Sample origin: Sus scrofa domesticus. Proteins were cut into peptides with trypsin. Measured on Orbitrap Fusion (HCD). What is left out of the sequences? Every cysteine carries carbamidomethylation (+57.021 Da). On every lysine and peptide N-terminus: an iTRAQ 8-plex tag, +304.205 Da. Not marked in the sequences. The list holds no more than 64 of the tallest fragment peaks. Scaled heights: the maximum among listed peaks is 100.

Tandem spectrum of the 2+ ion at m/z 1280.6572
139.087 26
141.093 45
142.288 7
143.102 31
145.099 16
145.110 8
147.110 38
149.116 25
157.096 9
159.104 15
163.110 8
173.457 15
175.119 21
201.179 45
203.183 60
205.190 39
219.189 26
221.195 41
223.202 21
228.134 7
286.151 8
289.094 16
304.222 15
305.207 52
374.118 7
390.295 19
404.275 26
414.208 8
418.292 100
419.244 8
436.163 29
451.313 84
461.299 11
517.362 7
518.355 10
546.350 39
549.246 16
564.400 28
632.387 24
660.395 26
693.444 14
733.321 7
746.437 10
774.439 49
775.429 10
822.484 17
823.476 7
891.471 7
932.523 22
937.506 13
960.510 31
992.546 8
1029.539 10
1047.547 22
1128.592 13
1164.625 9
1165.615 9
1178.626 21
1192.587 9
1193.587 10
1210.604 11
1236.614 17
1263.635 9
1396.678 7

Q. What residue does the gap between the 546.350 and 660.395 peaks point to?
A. The difference is 114.045, which corresponds to asparagine (N), residue mass 114.043.

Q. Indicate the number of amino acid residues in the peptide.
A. 16 amino acid residues.

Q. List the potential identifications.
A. IQNNWSYGENIDEELK (99%)

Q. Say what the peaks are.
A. 418.292 is b1 | 451.313 is y1 | 774.439 is b4 | 546.350 is b2 | 960.510 is b5 | 564.400 is y2 | 660.395 is b3 | 632.387 is a3 | 1047.547 is b6 | 932.523 is a5 | 390.295 is a1 | 822.484 is y4 | 693.444 is y3 | 937.506 is y5 | 1210.604 is b7 | 1193.587 is b7-NH3 | 746.437 is a4 | 1029.539 is b6-H2O | 518.355 is a2 | 1164.625 is y7 | 1192.587 is b7-H2O | 1396.678 is b9 | 374.118 is internal-DEE

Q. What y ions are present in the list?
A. y1, y2, y3, y4, y5 and y7.